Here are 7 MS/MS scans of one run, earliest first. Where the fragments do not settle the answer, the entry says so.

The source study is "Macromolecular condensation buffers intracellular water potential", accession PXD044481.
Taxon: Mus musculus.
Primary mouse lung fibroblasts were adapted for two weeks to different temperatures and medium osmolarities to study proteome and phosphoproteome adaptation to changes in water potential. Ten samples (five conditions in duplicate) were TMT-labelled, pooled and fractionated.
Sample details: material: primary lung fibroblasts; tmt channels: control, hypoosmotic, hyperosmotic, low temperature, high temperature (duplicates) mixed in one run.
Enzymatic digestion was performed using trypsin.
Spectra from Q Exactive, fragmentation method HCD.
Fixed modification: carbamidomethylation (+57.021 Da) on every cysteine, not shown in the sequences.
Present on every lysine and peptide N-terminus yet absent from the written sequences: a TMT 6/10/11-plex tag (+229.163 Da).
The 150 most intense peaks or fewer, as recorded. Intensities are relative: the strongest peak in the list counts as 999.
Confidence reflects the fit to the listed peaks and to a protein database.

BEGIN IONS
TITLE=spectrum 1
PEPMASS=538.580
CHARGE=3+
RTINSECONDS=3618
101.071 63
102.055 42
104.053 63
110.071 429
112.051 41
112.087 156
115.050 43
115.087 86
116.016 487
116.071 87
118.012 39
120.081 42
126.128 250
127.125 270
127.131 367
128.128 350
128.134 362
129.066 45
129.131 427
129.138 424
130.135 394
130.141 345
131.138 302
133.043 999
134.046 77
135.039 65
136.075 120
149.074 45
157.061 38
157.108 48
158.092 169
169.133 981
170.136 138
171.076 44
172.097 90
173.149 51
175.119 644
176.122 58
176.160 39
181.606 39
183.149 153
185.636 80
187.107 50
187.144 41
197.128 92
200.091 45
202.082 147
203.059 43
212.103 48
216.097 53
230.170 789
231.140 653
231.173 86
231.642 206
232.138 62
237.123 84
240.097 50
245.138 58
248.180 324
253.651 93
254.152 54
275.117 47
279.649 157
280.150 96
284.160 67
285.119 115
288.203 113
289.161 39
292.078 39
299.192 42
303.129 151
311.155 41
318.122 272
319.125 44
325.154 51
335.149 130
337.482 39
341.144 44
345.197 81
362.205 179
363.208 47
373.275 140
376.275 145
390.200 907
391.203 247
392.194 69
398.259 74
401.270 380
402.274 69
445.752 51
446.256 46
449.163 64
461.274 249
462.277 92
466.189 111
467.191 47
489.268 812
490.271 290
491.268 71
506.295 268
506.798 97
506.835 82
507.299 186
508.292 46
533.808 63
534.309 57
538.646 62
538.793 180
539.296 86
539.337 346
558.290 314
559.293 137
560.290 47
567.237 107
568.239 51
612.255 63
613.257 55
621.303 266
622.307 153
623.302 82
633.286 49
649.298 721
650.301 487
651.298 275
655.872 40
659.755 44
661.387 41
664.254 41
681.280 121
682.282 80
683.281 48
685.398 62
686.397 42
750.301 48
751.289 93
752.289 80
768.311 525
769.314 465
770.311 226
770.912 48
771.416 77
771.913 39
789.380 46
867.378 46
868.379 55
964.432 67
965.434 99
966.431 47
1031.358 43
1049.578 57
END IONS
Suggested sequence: CVCPVSNTMCR at M+1, probability 99%
Molecular formula: C60[13C]4H110N19[15N]O20S4; From protein: EGF-containing fibulin-like extracellular matrix protein 1 (Efemp1, Q8BPB5); Residues: 377-387; Protein's organism: Mus musculus
Fragment matches: {"104.053": "imm M", "112.087": "imm R-17", "126.128": "tag reporter", "127.125": "tag reporter", "127.131": "tag reporter", "128.128": "tag reporter", "128.134": "tag reporter", "129.131": "tag reporter", "129.138": "tag reporter", "130.135": "tag reporter", "130.141": "tag reporter", "131.138": "tag reporter", "133.043": "imm C(cam)", "134.046": "imm C(cam) 13C", "157.108": "y1-18", "158.092": "y1-17", "175.119": "y1", "176.122": "y1 13C", "230.170": "cleaved tag", "231.173": "cleaved tag 13C", "275.117": "y4-18^2", "284.160": "internal PVS", "285.119": "internal SNT-18", "303.129": "internal SNT", "318.122": "y2-17", "319.125": "y2-17 13C", "335.149": "y2", "341.144": "y5^2", "362.205": "a1", "363.208": "a1 13C", "390.200": "b1", "391.203": "b1 13C", "449.163": "y3-17", "461.274": "a2", "462.277": "a2 13C", "466.189": "y3", "467.191": "y3 13C", "489.268": "b2", "490.271": "b2 13C", "567.237": "y4", "568.239": "y4 13C", "621.303": "a3", "622.307": "a3 13C", "649.298": "b3", "650.301": "b3 13C", "664.254": "y5-17", "681.280": "y5", "682.282": "y5 13C", "683.281": "y5 13C2", "750.301": "y6-18", "751.289": "y6-17", "752.289": "y6-17 13C", "768.311": "y6", "769.314": "y6 13C", "770.311": "y6 13C2", "867.378": "y7", "868.379": "y7 13C", "964.432": "y8", "965.434": "y8 13C", "966.431": "y8 13C2"}

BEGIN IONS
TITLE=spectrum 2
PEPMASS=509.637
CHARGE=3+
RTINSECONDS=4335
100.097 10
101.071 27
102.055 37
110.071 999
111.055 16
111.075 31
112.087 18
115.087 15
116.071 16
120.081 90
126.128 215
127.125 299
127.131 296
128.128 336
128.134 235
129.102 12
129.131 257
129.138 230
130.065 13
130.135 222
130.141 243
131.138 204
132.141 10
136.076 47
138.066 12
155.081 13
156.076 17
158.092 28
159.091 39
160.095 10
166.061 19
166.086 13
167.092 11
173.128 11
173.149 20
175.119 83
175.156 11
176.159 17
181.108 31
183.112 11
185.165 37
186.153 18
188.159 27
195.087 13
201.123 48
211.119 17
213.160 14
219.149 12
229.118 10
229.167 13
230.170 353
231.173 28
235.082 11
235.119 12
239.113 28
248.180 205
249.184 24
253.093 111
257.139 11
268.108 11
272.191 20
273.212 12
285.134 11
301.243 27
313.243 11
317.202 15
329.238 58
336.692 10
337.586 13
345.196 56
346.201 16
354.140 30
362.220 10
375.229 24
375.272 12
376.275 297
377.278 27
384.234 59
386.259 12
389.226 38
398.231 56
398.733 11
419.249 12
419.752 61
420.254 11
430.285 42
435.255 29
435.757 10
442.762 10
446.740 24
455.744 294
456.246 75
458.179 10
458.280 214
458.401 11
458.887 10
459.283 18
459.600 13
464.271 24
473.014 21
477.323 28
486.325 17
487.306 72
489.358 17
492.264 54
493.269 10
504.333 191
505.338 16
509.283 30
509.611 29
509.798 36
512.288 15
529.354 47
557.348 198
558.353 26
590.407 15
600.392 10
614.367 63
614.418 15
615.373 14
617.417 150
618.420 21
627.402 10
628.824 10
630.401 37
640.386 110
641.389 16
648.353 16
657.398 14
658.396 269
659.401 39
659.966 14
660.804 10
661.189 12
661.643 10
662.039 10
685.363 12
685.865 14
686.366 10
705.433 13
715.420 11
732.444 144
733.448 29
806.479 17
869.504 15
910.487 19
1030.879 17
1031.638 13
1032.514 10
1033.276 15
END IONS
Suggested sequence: VEVTHDLQK, probability 99%
Molecular formula: C62[13C]8H117N15[15N]2O20; From protein: Serpin H1 (Serpinh1, P19324); Residues: 310-318; Protein's organism: Mus musculus
Fragment matches: {"101.071": "imm Q", "102.055": "imm E", "110.071": "imm H", "111.075": "imm H 13C", "126.128": "tag reporter", "127.125": "tag reporter", "127.131": "tag reporter", "128.128": "tag reporter", "128.134": "tag reporter", "129.131": "tag reporter", "129.138": "tag reporter", "130.135": "tag reporter", "130.141": "tag reporter", "131.138": "tag reporter", "132.141": "tag reporter 13C", "173.128": "internal VT-28", "183.112": "internal VT-18", "201.123": "internal VT", "211.119": "internal TH-28", "229.118": "internal EV", "230.170": "cleaved tag", "231.173": "cleaved tag 13C", "239.113": "internal TH", "253.093": "internal HD", "301.243": "a1", "329.238": "b1", "354.140": "internal THD", "376.275": "y1", "377.278": "y1 13C", "389.226": "b5-18^2", "398.231": "b5^2", "398.733": "b5^2 13C", "430.285": "a2", "435.255": "y5^2", "435.757": "y5^2 13C", "446.740": "b6-18^2", "455.744": "b6^2", "456.246": "b6^2 13C", "458.280": "b2", "459.283": "b2 13C", "486.325": "y2-18", "487.306": "y2-17", "504.333": "y2", "505.338": "y2 13C", "512.288": "b7^2", "529.354": "a3", "557.348": "b3", "558.353": "b3 13C", "600.392": "y3-17", "617.417": "y3", "618.420": "y3 13C", "630.401": "a4", "640.386": "b4-18", "641.389": "b4-18 13C", "658.396": "b4", "659.401": "b4 13C", "715.420": "y4-17", "732.444": "y4", "733.448": "y4 13C", "869.504": "y5", "910.487": "b6"}

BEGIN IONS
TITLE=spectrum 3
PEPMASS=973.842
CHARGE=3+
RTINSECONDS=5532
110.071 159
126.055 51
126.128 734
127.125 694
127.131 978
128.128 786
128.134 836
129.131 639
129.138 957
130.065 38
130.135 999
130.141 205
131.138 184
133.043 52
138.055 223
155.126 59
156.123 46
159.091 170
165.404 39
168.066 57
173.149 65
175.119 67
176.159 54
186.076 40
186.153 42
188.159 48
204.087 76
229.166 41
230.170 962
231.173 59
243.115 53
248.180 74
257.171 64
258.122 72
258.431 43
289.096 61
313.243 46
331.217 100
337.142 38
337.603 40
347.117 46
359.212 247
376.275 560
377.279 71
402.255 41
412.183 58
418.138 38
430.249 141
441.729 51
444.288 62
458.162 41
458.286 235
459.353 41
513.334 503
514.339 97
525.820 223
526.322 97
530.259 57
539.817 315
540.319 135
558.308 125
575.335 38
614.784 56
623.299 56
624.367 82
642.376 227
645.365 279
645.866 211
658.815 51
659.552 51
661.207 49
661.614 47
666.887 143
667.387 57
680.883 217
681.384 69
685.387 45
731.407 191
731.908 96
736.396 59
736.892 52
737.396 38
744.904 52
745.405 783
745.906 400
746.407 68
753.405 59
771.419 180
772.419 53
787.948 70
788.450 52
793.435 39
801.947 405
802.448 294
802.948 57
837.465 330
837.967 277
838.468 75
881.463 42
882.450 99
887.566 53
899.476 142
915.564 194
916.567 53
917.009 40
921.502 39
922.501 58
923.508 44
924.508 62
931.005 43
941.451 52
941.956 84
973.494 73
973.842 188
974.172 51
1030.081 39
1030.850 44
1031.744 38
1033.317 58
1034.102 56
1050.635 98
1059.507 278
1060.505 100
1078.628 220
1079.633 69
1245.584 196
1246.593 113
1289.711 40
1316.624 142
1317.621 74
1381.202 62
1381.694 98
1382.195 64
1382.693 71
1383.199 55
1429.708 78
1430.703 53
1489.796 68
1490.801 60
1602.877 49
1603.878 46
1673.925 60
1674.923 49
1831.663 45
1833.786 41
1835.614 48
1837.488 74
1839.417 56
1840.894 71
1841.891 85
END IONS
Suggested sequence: EAQKYPNAELAWCQEEHK at M+1, probability 99%
Molecular formula: C121[13C]12H203N30[15N]3O38S; From protein: 2-oxoglutarate dehydrogenase complex component E1 (Ogdh, Q60597); Residues: 944-961; Protein's organism: Mus musculus
Fragment matches: {"110.071": "imm H", "126.128": "tag reporter", "127.125": "tag reporter", "127.131": "tag reporter", "128.128": "tag reporter", "128.134": "tag reporter", "129.131": "tag reporter", "129.138": "tag reporter", "130.135": "tag reporter", "130.141": "tag reporter", "131.138": "tag reporter", "133.043": "imm C(cam)", "159.091": "imm W", "230.170": "cleaved tag", "231.173": "cleaved tag 13C", "257.171": "y2^2", "258.122": "internal AW", "289.096": "internal CQ", "331.217": "a1", "347.117": "internal WC", "359.212": "b1", "376.275": "y1", "377.279": "y1 13C", "402.255": "a2", "412.183": "internal PNAE", "418.138": "internal CQE", "430.249": "b2", "441.729": "y5-17^2", "458.286": "b4^2", "513.334": "y2", "514.339": "y2 13C", "530.259": "y6^2", "539.817": "b5^2", "540.319": "b5^2 13C", "558.308": "b3", "614.784": "y7-17^2", "623.299": "y7^2", "624.367": "y3-18", "642.376": "y3", "645.365": "b7^2", "645.866": "b7^2 13C", "658.815": "y8^2", "680.883": "b8^2", "681.384": "b8^2 13C", "736.396": "b9-18^2", "736.892": "b9-18^2 13C", "737.396": "b9-18^2 13C2", "745.405": "b9^2", "745.906": "b9^2 13C", "746.407": "b9^2 13C2", "753.405": "y4-18", "771.419": "y4", "772.419": "y4 13C", "793.435": "b10-17^2", "801.947": "b10^2", "802.448": "b10^2 13C", "802.948": "b10^2 13C2", "837.465": "b11^2", "837.967": "b11^2 13C", "838.468": "b11^2 13C2", "881.463": "y5-18", "882.450": "y5-17", "887.566": "a4", "899.476": "y5", "915.564": "b4", "916.567": "b4 13C", "921.502": "b12-18^2", "1050.635": "a5", "1059.507": "y6", "1060.505": "y6 13C", "1078.628": "b5", "1079.633": "b5 13C", "1245.584": "y7", "1246.593": "y7 13C", "1316.624": "y8", "1317.621": "y8 13C", "1429.708": "y9", "1430.703": "y9 13C", "1489.796": "b9", "1490.801": "b9 13C", "1602.877": "b10", "1603.878": "b10 13C", "1673.925": "b11", "1674.923": "b11 13C", "1840.894": "y13", "1841.891": "y13 13C"}

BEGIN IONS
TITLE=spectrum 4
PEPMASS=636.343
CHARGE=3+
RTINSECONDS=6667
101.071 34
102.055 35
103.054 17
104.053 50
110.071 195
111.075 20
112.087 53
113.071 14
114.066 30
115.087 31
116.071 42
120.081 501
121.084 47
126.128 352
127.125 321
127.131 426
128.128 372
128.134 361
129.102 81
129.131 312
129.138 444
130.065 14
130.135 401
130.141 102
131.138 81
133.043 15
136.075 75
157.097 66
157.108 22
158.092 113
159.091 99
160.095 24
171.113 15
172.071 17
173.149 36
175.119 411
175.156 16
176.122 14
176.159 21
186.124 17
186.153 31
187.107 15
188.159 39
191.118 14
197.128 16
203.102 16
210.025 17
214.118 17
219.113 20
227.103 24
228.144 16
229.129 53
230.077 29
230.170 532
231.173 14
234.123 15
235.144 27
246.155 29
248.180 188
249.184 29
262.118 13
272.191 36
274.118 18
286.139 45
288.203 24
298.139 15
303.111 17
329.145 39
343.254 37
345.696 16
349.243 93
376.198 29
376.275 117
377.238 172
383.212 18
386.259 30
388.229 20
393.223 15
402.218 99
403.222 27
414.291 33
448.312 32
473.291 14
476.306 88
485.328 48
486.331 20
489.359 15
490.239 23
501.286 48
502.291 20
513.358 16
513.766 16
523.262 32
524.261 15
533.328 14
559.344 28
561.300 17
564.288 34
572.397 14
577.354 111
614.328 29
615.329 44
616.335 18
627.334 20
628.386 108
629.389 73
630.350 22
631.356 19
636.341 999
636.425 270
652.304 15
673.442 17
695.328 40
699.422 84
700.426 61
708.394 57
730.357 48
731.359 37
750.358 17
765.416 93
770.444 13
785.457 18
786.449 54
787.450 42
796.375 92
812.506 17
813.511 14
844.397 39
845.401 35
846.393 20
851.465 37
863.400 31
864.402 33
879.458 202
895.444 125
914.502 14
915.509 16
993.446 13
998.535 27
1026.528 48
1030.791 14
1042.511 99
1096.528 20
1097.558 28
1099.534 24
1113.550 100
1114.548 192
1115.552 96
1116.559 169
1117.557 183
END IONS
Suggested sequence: LAVDALTEGGPEAYNR at M+2, probability 50%
Fragment matches: {"102.055": "imm E", "112.087": "imm R-17", "126.128": "tag reporter", "127.125": "tag reporter", "127.131": "tag reporter", "128.128": "tag reporter", "128.134": "tag reporter", "129.131": "tag reporter", "129.138": "tag reporter", "130.135": "tag reporter", "130.141": "tag reporter", "131.138": "tag reporter", "136.075": "imm Y", "157.108": "y1-18", "158.092": "y1-17", "175.119": "y1", "176.122": "y1 13C", "230.170": "cleaved tag", "231.173": "cleaved tag 13C", "343.254": "b1", "414.291": "b2", "513.358": "b3", "523.262": "y4", "524.261": "y4 13C", "628.386": "b4", "629.389": "b4 13C", "652.304": "y5", "699.422": "b5", "700.426": "b5 13C", "812.506": "b6", "813.511": "b6 13C", "863.400": "y8", "864.402": "y8 13C"}

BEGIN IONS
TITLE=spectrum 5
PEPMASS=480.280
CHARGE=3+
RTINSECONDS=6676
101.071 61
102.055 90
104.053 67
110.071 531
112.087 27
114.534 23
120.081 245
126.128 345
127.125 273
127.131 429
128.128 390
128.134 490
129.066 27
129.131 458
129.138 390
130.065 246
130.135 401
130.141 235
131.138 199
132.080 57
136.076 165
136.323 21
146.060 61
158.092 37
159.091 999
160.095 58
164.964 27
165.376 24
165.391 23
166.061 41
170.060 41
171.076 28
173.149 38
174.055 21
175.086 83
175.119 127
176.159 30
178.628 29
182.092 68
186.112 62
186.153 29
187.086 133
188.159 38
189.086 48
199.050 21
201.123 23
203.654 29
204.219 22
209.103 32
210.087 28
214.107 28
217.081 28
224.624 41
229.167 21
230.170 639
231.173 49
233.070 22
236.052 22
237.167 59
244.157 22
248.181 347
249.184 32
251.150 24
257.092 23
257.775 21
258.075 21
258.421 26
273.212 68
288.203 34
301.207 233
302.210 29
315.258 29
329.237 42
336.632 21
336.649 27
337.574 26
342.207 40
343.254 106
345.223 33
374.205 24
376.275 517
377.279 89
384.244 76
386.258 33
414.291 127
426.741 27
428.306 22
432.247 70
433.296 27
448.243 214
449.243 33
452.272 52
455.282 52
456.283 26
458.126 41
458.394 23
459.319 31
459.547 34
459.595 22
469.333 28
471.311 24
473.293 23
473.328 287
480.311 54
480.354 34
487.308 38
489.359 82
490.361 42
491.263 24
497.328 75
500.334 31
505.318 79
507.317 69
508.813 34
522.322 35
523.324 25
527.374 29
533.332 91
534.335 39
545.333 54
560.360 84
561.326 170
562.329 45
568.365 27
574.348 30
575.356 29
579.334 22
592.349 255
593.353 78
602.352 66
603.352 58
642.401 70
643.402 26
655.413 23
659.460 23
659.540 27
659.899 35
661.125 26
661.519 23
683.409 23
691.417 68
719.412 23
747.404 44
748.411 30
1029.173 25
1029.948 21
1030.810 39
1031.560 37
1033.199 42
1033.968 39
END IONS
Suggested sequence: AM[+15.9949]LWVSEK at M+1, probability 99%
Molecular formula: C60[13C]8H110N12[15N]2O17S; From protein: ATP-dependent 6-phosphofructokinase, liver type (Pfkl, P12382); Residues: 682-689; Protein's organism: Mus musculus
Fragment matches: {"102.055": "imm E", "104.053": "imm M", "126.128": "tag reporter", "127.125": "tag reporter", "127.131": "tag reporter", "128.128": "tag reporter", "128.134": "tag reporter", "129.131": "tag reporter", "129.138": "tag reporter", "130.135": "tag reporter", "130.141": "tag reporter", "131.138": "tag reporter", "159.091": "imm W", "160.095": "imm W 13C", "230.170": "cleaved tag", "231.173": "cleaved tag 13C", "244.157": "y2-18^2", "273.212": "a1", "301.207": "b1", "302.210": "b1 13C", "376.275": "y1", "377.279": "y1 13C", "384.244": "b2-64", "448.243": "b2", "449.243": "b2 13C", "487.308": "y2-18", "497.328": "b3-64", "505.318": "y2", "533.332": "a3", "534.335": "a3 13C", "561.326": "b3", "562.329": "b3 13C", "592.349": "y3", "593.353": "y3 13C", "683.409": "b4-64", "691.417": "y4", "719.412": "p^2", "747.404": "b4", "748.411": "b4 13C"}

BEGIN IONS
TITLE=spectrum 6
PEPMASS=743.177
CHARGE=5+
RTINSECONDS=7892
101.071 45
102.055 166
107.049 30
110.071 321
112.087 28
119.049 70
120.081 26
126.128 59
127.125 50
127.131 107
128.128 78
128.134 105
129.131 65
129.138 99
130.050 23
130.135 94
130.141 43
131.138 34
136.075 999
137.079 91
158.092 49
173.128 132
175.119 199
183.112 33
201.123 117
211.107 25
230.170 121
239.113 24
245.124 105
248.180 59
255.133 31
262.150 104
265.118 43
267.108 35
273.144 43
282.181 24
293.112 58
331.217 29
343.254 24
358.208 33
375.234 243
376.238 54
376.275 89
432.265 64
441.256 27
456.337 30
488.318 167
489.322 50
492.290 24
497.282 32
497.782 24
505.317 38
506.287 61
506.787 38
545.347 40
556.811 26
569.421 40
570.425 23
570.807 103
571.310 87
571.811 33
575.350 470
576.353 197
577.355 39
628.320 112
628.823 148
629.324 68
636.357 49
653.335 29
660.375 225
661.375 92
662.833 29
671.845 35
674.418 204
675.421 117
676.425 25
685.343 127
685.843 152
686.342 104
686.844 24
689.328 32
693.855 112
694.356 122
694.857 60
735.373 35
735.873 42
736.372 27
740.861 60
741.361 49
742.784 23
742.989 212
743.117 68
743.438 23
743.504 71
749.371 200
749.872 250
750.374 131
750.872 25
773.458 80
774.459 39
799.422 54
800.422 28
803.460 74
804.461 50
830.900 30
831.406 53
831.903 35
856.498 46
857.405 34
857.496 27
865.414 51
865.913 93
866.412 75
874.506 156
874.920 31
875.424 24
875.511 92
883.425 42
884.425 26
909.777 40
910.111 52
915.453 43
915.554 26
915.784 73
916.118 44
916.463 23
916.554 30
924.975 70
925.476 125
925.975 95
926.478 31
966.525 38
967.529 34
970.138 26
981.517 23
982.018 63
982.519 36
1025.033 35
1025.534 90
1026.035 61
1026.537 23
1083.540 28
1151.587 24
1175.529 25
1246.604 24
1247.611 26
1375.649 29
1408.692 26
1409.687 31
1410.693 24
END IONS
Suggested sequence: TTIDLTHEDNQYSIGNLRPDTEYEVSLISR at M+3, probability 95%
Molecular formula: C157[13C]4H255N42[15N]O57; From protein: Tenascin (Tnc, Q80YX1); Residues: 847-876; Protein's organism: Mus musculus
Fragment matches: {"101.071": "imm Q", "102.055": "imm E", "110.071": "imm H", "112.087": "imm R-17", "126.128": "tag reporter", "127.125": "tag reporter", "127.131": "tag reporter", "128.128": "tag reporter", "128.134": "tag reporter", "129.131": "tag reporter", "129.138": "tag reporter", "130.135": "tag reporter", "130.141": "tag reporter", "131.138": "tag reporter", "136.075": "imm Y", "137.079": "imm Y 13C", "158.092": "y1-17", "173.128": "internal SI-28", "175.119": "y1", "183.112": "internal SI-18", "201.123": "internal SI", "230.170": "cleaved tag", "239.113": "internal TH", "245.124": "y2-17", "262.150": "y2", "265.118": "internal EY-28", "267.108": "internal HE", "293.112": "internal EY", "331.217": "b1", "358.208": "y3-17", "375.234": "y3", "376.238": "y3 13C", "432.265": "b2", "441.256": "internal GNLR", "488.318": "y4", "489.322": "y4 13C", "497.282": "b7-18^2", "497.782": "b7-18^2 13C", "506.287": "b7^2", "506.787": "b7^2 13C", "545.347": "b3", "570.807": "b8^2", "571.310": "b8^2 13C", "571.811": "b8^2 13C2", "575.350": "y5", "576.353": "y5 13C", "577.355": "y5 13C2", "628.320": "b9^2", "628.823": "b9^2 13C", "629.324": "b9^2 13C2", "660.375": "b4", "661.375": "b4 13C", "674.418": "y6", "675.421": "y6 13C", "676.425": "y6 13C2", "685.343": "b10^2", "685.843": "b10^2 13C", "686.342": "b10^2 13C2", "686.844": "b10^2 13C3", "740.861": "b11-17^2", "741.361": "b11-17^2 13C", "749.371": "b11^2", "749.872": "b11^2 13C", "750.374": "b11^2 13C2", "750.872": "b11^2 13C3", "773.458": "b5", "774.459": "b5 13C", "803.460": "y7", "804.461": "y7 13C", "830.900": "b12^2", "831.406": "b12^2 13C", "831.903": "b12^2 13C2", "856.498": "b6-18", "857.496": "b6-18 13C", "865.414": "b13-18^2", "865.913": "b13-17^2", "866.412": "b13-17^2 13C", "874.506": "b6", "875.511": "b6 13C", "924.975": "y16^2", "925.476": "y16^2 13C", "925.975": "y16^2 13C2", "926.478": "y16^2 13C3", "966.525": "y8", "967.529": "y8 13C", "981.517": "y17^2", "982.018": "y17^2 13C", "982.519": "y17^2 13C2", "1025.033": "y18^2", "1025.534": "y18^2 13C", "1026.035": "y18^2 13C2", "1026.537": "y18^2 13C3", "1408.692": "y12", "1409.687": "y12 13C", "1410.693": "y12 13C2"}

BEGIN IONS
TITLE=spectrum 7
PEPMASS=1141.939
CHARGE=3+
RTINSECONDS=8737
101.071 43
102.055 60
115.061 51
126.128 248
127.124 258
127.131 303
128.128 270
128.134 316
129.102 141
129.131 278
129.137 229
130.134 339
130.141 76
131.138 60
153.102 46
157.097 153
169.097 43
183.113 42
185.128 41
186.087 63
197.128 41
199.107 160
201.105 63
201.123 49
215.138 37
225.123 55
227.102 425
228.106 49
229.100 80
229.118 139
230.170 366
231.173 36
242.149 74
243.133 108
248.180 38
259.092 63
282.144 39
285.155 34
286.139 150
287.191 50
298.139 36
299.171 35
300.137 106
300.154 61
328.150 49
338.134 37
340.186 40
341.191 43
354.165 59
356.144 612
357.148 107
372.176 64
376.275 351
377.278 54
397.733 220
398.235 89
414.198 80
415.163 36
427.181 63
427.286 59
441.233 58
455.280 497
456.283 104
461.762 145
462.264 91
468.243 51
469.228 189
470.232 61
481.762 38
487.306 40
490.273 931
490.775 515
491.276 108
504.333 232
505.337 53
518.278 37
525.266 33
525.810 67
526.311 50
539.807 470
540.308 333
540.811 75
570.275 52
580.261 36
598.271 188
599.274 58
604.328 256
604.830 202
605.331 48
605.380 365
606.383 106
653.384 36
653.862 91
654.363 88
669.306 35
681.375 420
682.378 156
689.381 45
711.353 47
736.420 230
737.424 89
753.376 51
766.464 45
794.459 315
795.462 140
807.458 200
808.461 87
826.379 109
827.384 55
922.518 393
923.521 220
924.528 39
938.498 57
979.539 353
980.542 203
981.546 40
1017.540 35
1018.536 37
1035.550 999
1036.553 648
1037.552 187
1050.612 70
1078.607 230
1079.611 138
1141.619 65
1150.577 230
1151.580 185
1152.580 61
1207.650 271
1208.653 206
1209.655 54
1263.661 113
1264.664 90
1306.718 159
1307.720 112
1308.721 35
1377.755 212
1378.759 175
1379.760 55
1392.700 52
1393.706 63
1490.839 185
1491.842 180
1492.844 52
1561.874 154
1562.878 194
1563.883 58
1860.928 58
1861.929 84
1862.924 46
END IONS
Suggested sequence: GPAPELQGVEVALAPEELELDPMAMTQK at M+2, probability 99%
Molecular formula: C145[13C]8H251N33[15N]2O48S2; From protein: Splicing factor 3B subunit 2 (Sf3b2, Q3UJB0); Residues: 799-826; Protein's organism: Mus musculus
Fragment matches: {"101.071": "imm Q", "102.055": "imm E", "126.128": "tag reporter", "127.124": "tag reporter", "127.131": "tag reporter", "128.128": "tag reporter", "128.134": "tag reporter", "129.102": "internal GV-28", "129.131": "tag reporter", "129.137": "tag reporter", "130.134": "tag reporter", "130.141": "tag reporter", "131.138": "tag reporter", "157.097": "internal GV", "169.097": "internal PA", "185.128": "internal AL", "186.087": "internal QG", "199.107": "internal PE-28", "201.105": "internal PM-28", "201.123": "internal VE-28", "215.138": "internal EL-28", "225.123": "internal EL-18", "227.102": "internal PE", "228.106": "internal PE 13C", "229.100": "internal PM", "229.118": "internal VE", "230.170": "cleaved tag", "231.173": "cleaved tag 13C", "242.149": "internal LQ", "243.133": "internal EL", "259.092": "internal EE", "282.144": "internal EVA-18", "285.155": "internal QGV", "286.139": "internal GVE", "287.191": "b1", "298.139": "internal APE", "299.171": "internal LQG", "300.137": "internal PMA", "300.154": "internal EVA", "338.134": "internal PEE-18", "340.186": "internal PEL", "354.165": "internal EEL-18", "356.144": "internal PEE", "357.148": "internal PEE 13C", "372.176": "internal EEL", "376.275": "y1", "377.278": "y1 13C", "414.198": "internal QGVE", "415.163": "internal DPMA", "427.181": "internal APEE", "427.286": "a3", "455.280": "b3", "456.283": "b3 13C", "468.243": "internal PELQ", "469.228": "internal PEEL", "470.232": "internal PEEL 13C", "487.306": "y2-17", "504.333": "y2", "505.337": "y2 13C", "518.278": "y7^2", "525.266": "internal PELQG", "598.271": "internal PEELE", "599.274": "internal PEELE 13C", "605.380": "y3", "606.383": "y3 13C", "653.384": "a5", "681.375": "b5", "682.378": "b5 13C", "711.353": "internal PEELEL", "736.420": "y4", "737.424": "y4 13C", "766.464": "a6", "794.459": "b6", "795.462": "b6 13C", "807.458": "y5", "808.461": "y5 13C", "922.518": "b7", "923.521": "b7 13C", "924.528": "b7 13C2", "938.498": "y6", "979.539": "b8", "980.542": "b8 13C", "981.546": "b8 13C2", "1017.540": "y7-18", "1018.536": "y7-18 13C", "1035.550": "y7", "1036.553": "y7 13C", "1037.552": "y7 13C2", "1050.612": "a9", "1078.607": "b9", "1079.611": "b9 13C", "1150.577": "y8", "1151.580": "y8 13C", "1152.580": "y8 13C2", "1207.650": "b10", "1208.653": "b10 13C", "1209.655": "b10 13C2", "1263.661": "y9", "1264.664": "y9 13C", "1306.718": "b11", "1307.720": "b11 13C", "1308.721": "b11 13C2", "1377.755": "b12", "1378.759": "b12 13C", "1379.760": "b12 13C2", "1392.700": "y10", "1393.706": "y10 13C", "1490.839": "b13", "1491.842": "b13 13C", "1492.844": "b13 13C2", "1561.874": "b14", "1562.878": "b14 13C", "1563.883": "b14 13C2", "1860.928": "y14", "1861.929": "y14 13C", "1862.924": "y14 13C2"}